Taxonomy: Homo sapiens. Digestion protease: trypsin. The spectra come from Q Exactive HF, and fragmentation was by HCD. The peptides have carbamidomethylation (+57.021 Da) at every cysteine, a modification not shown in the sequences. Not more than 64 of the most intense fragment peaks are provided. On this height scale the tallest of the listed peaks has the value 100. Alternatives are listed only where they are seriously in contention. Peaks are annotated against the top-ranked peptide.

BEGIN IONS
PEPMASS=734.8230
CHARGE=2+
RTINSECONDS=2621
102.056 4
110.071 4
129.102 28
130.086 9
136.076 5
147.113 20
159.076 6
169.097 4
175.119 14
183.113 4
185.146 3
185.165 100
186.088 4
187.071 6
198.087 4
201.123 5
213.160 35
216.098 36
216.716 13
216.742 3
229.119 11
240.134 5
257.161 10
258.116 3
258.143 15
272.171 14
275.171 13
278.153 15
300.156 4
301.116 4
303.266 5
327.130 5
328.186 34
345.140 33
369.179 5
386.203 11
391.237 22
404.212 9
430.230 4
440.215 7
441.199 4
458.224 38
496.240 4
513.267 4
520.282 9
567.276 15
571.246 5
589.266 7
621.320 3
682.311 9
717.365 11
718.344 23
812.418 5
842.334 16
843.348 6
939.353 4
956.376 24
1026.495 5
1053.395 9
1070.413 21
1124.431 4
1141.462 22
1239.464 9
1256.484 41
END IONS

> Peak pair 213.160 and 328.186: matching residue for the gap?
A difference of 115.026 is observed; it matches aspartate (D), residue mass 115.027.

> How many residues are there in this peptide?
It contains 12 residues.

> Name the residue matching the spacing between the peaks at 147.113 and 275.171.
Observed 128.058, residue mass 128.059, matched to glutamine (Q).

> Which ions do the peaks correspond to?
[(102.056, "immonium E"), (129.102, "y1-H2O"), (130.086, "y1-NH3"), (136.076, "immonium Y"), (147.113, "y1"), (159.076, "int DA-CO"), (185.165, "a2"), (186.088, "int AN"), (187.071, "int DA"), (201.123, "int LD-CO"), (213.160, "b2"), (229.119, "int LD"), (257.161, "y2-H2O"), (258.143, "y2-NH3"), (275.171, "y2"), (300.156, "int LDA"), (301.116, "int DAN"), (328.186, "b3"), (386.203, "y3-H2O"), (404.212, "y3"), (496.240, "b5-NH3"), (513.267, "b5"), (567.276, "y4"), (682.311, "y5"), (842.334, "y6"), (939.353, "y7-NH3"), (956.376, "y7"), (1053.395, "y8-NH3"), (1070.413, "y8"), (1124.431, "y9-NH3"), (1141.462, "y9"), (1239.464, "y10-NH3"), (1256.484, "y10")]

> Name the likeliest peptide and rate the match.
VLDANNCDYEQK
Reliability: confident, 99%

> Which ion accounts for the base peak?
The peak at m/z 185.165 is the ion a2, which here means the first 2 residues (VL), charge 1+, minus CO.

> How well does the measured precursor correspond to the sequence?
+1.0 ppm, based on a calculated m/z of 734.8223.